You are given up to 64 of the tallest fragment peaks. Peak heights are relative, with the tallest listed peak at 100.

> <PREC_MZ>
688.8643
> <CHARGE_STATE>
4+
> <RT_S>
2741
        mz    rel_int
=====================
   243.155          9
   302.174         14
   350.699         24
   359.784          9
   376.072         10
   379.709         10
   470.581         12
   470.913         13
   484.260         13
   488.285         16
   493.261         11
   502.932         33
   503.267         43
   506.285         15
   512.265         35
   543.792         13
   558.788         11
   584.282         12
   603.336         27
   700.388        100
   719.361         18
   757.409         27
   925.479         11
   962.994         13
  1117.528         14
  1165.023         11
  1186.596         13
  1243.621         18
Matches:
- (cam)-AEEQGAPRPLHPPPPPPVQPPPHPR (prob. 15%)
- AEEQGAPRPLH(cam)PPPPPPVQPPPHPR (prob. 5%)
- AE(cam)EQGAPRPLHPPPPPPVQPPPHPR (prob. 5%)
- AEE(cam)QGAPRPLHPPPPPPVQPPPHPR (prob. 5%)
Localization is not certain.
Labelled peaks, taking the likeliest candidate:
506.285 y4
603.336 y5
302.174 y5^2
700.388 y6
350.699 y6^2
1243.621 b11
719.361 b13^2
512.265 b14^3
488.285 int PPPPV

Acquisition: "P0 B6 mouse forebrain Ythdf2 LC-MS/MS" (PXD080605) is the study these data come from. Sample source (organism): Mus musculus. Conditions of this sample: strain: C57BL/6; material: forebrain; time: postnatal day 0; genotype: Mettl14 conditional knockout (Nestin-Cre); treatment: Ythdf2 antibody pull-down; extract: co-immunoprecipitation, in-gel digest. Proteolysis: trypsin. MS/MS on Q Exactive Plus, fragmentation by HCD.